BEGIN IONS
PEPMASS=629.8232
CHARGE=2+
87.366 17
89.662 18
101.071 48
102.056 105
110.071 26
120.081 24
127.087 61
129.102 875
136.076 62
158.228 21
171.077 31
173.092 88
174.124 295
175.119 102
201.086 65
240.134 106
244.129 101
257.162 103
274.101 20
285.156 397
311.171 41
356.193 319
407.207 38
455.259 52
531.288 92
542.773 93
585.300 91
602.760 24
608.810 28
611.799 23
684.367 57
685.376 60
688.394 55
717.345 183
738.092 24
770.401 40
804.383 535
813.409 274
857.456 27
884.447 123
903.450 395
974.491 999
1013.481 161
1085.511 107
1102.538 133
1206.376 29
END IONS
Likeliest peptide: [Carbamidomethyl]-VQAVSGEIGGER
Chance of being right: 85%
Modified residues: carbamidomethylation on the N-terminus
Formula: C51H87N17O20
Theoretical neutral mass: 1257.6313 Da
Source protein: Transcription termination/antitermination protein NusA (nusA, A0A069Q4E3)
Position in protein: 261-272
Residues the ladder does not order: G6-E7, I8-E11
Fragment annotation: 101.07 = Q immonium; 102.06 = E immonium; 129.10 = a1; 175.12 = y1; 244.13 = int VSG; 257.16 = a2; 274.10 = int SGE; 285.16 = b2; 356.19 = b3; 455.26 = b4; 531.29 = y5; 542.77 = y11-H2O++; 717.35 = y7; 804.38 = y8; 903.45 = y9; 974.49 = y10; 1085.51 = y11-NH3; 1102.54 = y11

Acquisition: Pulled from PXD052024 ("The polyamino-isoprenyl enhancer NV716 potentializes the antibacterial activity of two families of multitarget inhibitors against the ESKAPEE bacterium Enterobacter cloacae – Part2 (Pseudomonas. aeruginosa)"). Sampled organism(s): Pseudomonas aeruginosa BWHPSA046. Recorded for this sample: strain: PAO1; material: total cell lysate; extract: streptavidin enrichment of desthiobiotin-clicked proteins. Peptides were generated by digestion with trypsin. The instrument in this experiment was Q Exactive Plus. Note that fragments of known charge are reported as if singly charged.